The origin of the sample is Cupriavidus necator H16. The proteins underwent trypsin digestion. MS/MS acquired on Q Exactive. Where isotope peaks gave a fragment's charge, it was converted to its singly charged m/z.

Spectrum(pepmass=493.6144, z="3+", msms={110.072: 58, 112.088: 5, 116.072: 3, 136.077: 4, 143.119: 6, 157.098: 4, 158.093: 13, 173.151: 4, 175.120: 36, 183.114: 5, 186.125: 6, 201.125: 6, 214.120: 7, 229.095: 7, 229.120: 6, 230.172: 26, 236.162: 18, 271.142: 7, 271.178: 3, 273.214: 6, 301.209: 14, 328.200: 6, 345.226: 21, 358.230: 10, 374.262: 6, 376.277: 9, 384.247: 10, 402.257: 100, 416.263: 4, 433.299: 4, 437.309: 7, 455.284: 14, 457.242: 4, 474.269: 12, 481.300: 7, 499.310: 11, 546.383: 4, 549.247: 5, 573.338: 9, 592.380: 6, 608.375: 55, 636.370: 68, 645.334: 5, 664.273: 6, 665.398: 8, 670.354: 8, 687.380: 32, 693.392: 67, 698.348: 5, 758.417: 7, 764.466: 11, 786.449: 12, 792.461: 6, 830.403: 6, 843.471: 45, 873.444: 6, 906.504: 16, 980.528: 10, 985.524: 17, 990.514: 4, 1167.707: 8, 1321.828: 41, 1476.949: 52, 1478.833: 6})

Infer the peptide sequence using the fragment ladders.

Neutral precursor mass: 1477.821 Da, from m/z 493.6144 at charge 3+.

y series, reading in from the C-terminus, initial value water plus a proton (19.018):
y1 175.120: +156.102 = R
y3 345.226: +170.106 = a gap that fits A + V, or G + L/I (order open)
y4 474.269: +129.043 = E
y5 573.338: +99.069 = V
y6 687.380: +114.042 = N
y7 786.449: +99.069 = V
y8 843.471: +57.022 = G
y9 980.528: +137.057 = H
Intact peptide (MH+) less the final y ion: 498.30 = an unread stretch

The b series goes from the N-terminus, and its starting value is a proton (1.007):
b1 301.209: +300.202 = A with the terminal +229.16
b2 402.257: +101.048 = T
b3 499.310: +97.053 = P
b4 636.370: +137.060 = H
b5 693.392: +57.022 = G
b6 792.461: +99.069 = V
b7 906.504: +114.043 = N

That gives (tmt)-ATPHGVNVE<gap 170.106>R; these steps do not settle the rest.

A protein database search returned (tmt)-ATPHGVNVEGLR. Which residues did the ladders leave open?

GL accounts for the 170.106 gap (calc. 170.106).
Peptide mass: 1477.820 Da (calculated).

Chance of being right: 99%
Identified fragments: 175.120 y(1) +R | 345.226 y(3) +GL | 474.269 y(4) +E | 573.338 y(5) +V | 687.380 y(6) +N | 786.449 y(7) +V | 843.471 y(8) +G | 980.528 y(9) +H | 301.209 b(1) +(tmt)-A | 402.257 b(2) +T | 499.310 b(3) +P | 636.370 b(4) +H | 693.392 b(5) +G | 792.461 b(6) +V | 906.504 b(7) +N | 158.093 y(1)-NH3 | 271.178 y(2)-NH3 | 328.200 y(3)-NH3 | 457.242 y(4)-NH3 | 670.354 y(6)-NH3 | 384.247 b(2)-H2O | 481.300 b(3)-H2O | 273.214 a(1) | 374.262 a(2) | 608.375 a(4) | 665.398 a(5) | 764.466 a(6) | 1478.833 precursor | 157.098 int. GV | 186.125 int. VN-CO | 201.125 int. VE-CO | 214.120 int. VN | 229.120 int. VE | 271.142 int. GVN | 110.072 Imm-H | 112.088 Imm-R-NH3 | 230.172 intact tag